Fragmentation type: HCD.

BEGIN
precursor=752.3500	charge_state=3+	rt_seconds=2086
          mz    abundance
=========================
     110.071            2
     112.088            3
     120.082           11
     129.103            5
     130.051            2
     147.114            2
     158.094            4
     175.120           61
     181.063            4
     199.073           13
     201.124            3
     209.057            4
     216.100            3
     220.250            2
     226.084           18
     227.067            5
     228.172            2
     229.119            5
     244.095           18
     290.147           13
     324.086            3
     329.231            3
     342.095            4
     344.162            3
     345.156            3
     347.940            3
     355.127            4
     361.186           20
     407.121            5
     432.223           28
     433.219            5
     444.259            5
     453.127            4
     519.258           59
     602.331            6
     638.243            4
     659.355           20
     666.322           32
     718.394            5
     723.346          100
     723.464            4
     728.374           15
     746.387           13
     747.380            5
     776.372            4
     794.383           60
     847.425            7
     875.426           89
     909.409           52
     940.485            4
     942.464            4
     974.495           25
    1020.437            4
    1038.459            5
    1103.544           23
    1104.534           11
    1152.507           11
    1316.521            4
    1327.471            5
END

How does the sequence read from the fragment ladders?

The precursor appears at m/z 752.3500 with charge 3+; its neutral mass is 2254.028 Da.

Starting from water plus a proton (19.018), the y series reads from the C-terminus:
y1 175.120: +156.102 = R
y2 290.147: +115.027 = D
y3 361.186: +71.039 = A
y4 432.223: +71.037 = A
y5 519.258: +87.035 = S
y6 666.322: +147.064 = F
y7 723.346: +57.024 = G
y8 794.383: +71.037 = A
y9 909.409: +115.026 = D
y10 1038.459: +129.050 = E
y11 1152.507: +114.048 = N
Step from the final y ion to the whole peptide (MH+): 1102.53 = an open gap

b series, reading in from the N-terminus, initial value a proton (1.007):
b 444.259: +443.252 = an open gap
b 602.331: +158.072 = a gap that could be A + S, or G + T
b 659.355: +57.024 = G
b 746.387: +87.032 = S
b 875.426: +129.039 = E
b 974.495: +99.069 = V
b 1103.544: +129.049 = E

Together the steps give <443.252><158.072>GSEVENEDAGFSAADR, with each open stretch written as its mass.

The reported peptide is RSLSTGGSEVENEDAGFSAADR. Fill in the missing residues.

RSLS accounts for the 443.252 gap (calc. 443.249).
TG accounts for the 158.072 gap (calc. 158.069).
Its calculated mass is 2254.010 Da, and the precursor gives 2254.028.

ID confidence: near certain, 99%
Matched peaks: 175.120 -> y1+; 290.147 -> y2+; 361.186 -> y3+; 432.223 -> y4+; 519.258 -> y5+; 666.322 -> y6+; 723.346 -> y7+; 794.383 -> y8+; 909.409 -> y9+; 1038.459 -> y10+; 1152.507 -> y11+; 444.259 -> b4+; 602.331 -> b6+; 659.355 -> b7+; 746.387 -> b8+; 875.426 -> b9+; 974.495 -> b10+; 1103.544 -> b11+; 158.094 -> y1-NH3+; 344.162 -> y3-NH3+; 776.372 -> y8-H2O+; 1020.437 -> y10-H2O+; 728.374 -> b8-H2O+; 329.231 -> a3+; 718.394 -> a8+; 201.124 -> internal-SL; 216.100 -> internal-TGG; 226.084 -> internal-EN-H2O; 229.119 -> internal-EV; 244.095 -> internal-EN; 112.088 -> imm(R-NH3); 120.082 -> imm(F)